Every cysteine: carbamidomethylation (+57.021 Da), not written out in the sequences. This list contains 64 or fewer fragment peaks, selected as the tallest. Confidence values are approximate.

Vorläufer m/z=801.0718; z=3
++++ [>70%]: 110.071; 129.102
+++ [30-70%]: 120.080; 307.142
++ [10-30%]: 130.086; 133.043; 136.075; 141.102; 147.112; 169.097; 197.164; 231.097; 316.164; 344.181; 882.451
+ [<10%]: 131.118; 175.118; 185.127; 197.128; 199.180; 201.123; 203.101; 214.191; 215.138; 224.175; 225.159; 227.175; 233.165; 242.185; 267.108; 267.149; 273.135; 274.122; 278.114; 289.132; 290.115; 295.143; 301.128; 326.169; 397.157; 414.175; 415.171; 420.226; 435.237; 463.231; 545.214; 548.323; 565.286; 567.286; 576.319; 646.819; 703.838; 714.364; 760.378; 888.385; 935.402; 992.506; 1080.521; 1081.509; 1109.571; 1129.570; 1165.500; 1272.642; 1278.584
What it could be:
- KLTELMFEHYNIPAFFLCK [firm, 99%]
Molecular formula: C114H169N25O28S2 | Precursor mass error: -3.1 ppm | Explained intensity: 87% | From protein: Actin-like protein 6A (ACTL6A, O96019) | Location: 135-153 | Taxon: Homo sapiens | Order not fixed by the main ion series: K1-L2, T3-E8, P13-A14
Fragment matches:
m/z 129.10: y1-H2O
m/z 110.07: immonium H
m/z 120.08: immonium F
m/z 307.14: y2
m/z 882.45: y7
m/z 169.10: PA internal
m/z 316.16: PAF internal
m/z 136.08: immonium Y
m/z 147.11: y1
m/z 130.09: y1-NH3
m/z 231.10: TE internal
m/z 133.04: immonium C(cam)
m/z 141.10: PA-CO internal
m/z 344.18: LTE internal
m/z 992.51: b8
m/z 463.23: PAFF internal
m/z 420.23: y3
m/z 703.84: b11++
m/z 760.38: b12++
m/z 565.29: b9++
m/z 242.19: b2
m/z 415.17: HYN internal
m/z 714.36: y5
m/z 326.17: LTE-H2O internal
m/z 567.29: y4
m/z 267.11: EH internal
m/z 224.18: b2-H2O
m/z 203.10: TE-CO internal
m/z 289.13: y2-H2O
m/z 278.11: YN internal
m/z 301.13: HY internal
m/z 290.12: y2-NH3
m/z 215.14: LT internal
m/z 414.18: FEH internal
m/z 267.15: FF-CO internal
m/z 646.82: b10++
m/z 197.13: LT-H2O internal
m/z 273.14: HY-CO internal
m/z 1109.57: y9
m/z 225.16: b2-NH3
m/z 295.14: FF internal
m/z 1272.64: y10
m/z 274.12: LC internal
m/z 1080.52: y17++
m/z 1129.57: b9
m/z 576.32: PAFFL internal
m/z 214.19: a2
m/z 545.21: MFEH internal

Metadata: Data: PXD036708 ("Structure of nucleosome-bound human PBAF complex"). The sample material stems from Homo sapiens. Sample conditions: strain: Expi293F; material: purified recombinant PBAF complex bound to acetylated nucleosome; treatment: DSS cross-linking with ADP-BeF3. Digested with trypsin. The peptide ions were fragmented by HCD; the mass spectrometer was Q Exactive.